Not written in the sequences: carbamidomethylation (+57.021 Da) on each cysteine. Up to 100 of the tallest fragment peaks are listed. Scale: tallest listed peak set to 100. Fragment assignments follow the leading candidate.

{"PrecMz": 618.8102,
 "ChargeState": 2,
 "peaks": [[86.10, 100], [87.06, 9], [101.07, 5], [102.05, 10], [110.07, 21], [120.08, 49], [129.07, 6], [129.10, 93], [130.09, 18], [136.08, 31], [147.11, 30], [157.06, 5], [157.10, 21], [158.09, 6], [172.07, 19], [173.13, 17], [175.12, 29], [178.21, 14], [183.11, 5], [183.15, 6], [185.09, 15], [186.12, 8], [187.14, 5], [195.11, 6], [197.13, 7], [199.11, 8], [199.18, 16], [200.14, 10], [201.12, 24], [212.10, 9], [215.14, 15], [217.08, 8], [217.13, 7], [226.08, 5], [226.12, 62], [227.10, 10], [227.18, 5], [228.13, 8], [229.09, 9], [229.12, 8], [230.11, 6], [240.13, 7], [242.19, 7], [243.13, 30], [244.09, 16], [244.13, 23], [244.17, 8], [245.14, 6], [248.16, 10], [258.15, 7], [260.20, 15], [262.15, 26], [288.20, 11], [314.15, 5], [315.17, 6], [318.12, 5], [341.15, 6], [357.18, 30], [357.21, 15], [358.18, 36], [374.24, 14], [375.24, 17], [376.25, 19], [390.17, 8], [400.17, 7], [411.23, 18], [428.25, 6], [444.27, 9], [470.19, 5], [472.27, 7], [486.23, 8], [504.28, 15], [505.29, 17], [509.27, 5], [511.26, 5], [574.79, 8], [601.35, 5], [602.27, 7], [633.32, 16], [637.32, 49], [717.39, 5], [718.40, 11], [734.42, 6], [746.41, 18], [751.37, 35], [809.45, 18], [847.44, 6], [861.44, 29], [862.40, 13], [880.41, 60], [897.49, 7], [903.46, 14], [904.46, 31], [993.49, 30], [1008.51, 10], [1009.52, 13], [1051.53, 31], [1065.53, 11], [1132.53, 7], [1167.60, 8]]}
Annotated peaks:
y4+: 390.17
y7+: 751.37
y8+: 880.41
y9+: 993.49
b2+: 244.13
b3+: 357.21
b5+: 633.32
b6+: 746.41
y3-H2O+: 244.09
y8-H2O+: 862.40
b2-H2O+: 226.12
b2-NH3+: 227.10
immonium L/I: 86.10
immonium Q: 101.07
immonium E: 102.05
immonium F: 120.08
Proposed peptide: N[+0.9840]KLEFLTQEGG - 99%
Mods: deamidation on N1
Formula: C54H85N13O20
Share of listed intensity explained: 29%
Bond coverage: 6 of 10
Observed mass: 1235.606 Da

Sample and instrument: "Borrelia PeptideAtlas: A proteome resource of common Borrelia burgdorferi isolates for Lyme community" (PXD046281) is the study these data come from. Source organism: Borreliella burgdorferi. Sample conditions: run type: fraction series; strain: B31-5A4; extract: total proteome, high pH reversed-phase fractionation; fraction: fraction 8.